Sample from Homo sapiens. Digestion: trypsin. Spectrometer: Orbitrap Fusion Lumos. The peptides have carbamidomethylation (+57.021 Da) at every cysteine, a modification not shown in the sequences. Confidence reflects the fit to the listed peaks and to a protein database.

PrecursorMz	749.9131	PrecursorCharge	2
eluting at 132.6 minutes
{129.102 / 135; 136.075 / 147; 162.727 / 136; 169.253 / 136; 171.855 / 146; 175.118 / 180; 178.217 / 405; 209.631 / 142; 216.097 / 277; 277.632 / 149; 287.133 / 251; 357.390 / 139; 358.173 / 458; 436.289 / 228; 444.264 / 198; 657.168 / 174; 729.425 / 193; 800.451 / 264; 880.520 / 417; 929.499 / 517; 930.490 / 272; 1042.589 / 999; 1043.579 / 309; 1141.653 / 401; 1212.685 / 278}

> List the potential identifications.
NTAAVLEAAQELLR
Probability: 99%

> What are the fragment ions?
175.118 (y1), 216.097 (b2), 287.133 (b3), 358.173 (b4), 729.425 (y6), 800.451 (y7), 929.499 (y8), 1042.589 (y9), 1141.653 (y10), 1212.685 (y11)

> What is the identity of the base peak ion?
The signal at m/z 1042.589 corresponds to y9, namely the last 9 residues (LEAAQELLR), charge 1+.

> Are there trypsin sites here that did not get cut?
None.

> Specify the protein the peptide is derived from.
ATPase family gene 2 protein homolog B (AFG2B, Q9BVQ7), residues 127 to 140.

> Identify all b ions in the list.
b2, b3 and b4.